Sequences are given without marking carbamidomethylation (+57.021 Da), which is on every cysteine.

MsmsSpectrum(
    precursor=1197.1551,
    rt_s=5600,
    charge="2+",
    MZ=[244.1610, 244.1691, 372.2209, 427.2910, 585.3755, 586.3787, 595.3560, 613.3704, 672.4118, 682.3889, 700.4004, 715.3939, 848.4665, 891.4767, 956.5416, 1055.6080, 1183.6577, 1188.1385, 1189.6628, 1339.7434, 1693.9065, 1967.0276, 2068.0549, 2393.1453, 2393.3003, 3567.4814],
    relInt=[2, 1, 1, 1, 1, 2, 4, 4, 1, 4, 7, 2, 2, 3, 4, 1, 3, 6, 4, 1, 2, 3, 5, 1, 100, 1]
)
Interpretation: LLVTWSPEQGVQVLQTELQPK
ID confidence: confident, 99%
Formula: C109H177N27O33
Share of listed intensity explained: 91%
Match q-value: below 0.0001
Precursor neutral mass: 2392.296 Da
Order taken from the database: L1-V3, P7-Q9, G10-V11, L14-Q15, T16-L18, P20-K21
Labelled peaks: {"y2": 244.1691, "y3": 372.2209, "b4": 427.2910, "a5": 585.3755, "b5-H2O": 595.3560, "b5": 613.3704, "b6-H2O": 682.3889, "b6": 700.4004, "y6": 715.3939, "y8": 956.5416, "y9": 1055.6080, "y10": 1183.6577, "prec-H2O^2+": 1188.1385, "y12": 1339.7434, "y15": 1693.9065, "y17": 1967.0276, "y18": 2068.0549, "prec": 2393.3003}

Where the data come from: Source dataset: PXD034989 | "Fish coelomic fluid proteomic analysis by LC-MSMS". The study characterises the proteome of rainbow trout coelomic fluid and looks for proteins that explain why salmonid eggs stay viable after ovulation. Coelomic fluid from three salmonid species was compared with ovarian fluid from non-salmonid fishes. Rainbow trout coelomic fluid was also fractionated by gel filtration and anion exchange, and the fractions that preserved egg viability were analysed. Digest: trypsin. Acquisition was done on timsTOF Pro.